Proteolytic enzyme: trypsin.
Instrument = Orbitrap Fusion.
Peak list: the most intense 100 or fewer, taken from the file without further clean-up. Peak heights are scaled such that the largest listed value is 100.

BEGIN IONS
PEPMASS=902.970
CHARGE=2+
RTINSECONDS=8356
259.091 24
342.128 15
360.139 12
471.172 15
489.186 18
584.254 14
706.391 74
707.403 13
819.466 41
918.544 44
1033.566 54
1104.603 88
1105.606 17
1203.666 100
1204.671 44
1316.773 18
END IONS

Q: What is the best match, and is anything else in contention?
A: ETEEIVADVLGVEVFR
Probability: 0.99
Could also be: none

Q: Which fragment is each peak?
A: int EE (259.091) | b3-H2O (342.128) | b3 (360.139) | b4-H2O (471.172) | b4 (489.186) | b5-H2O (584.254) | y6 (706.391) | y7 (819.466) | y8 (918.544) | y9 (1033.566) | y10 (1104.603) | y10 isotope (1105.606) | y11 (1203.666) | y11 isotope (1204.671) | y12 (1316.773)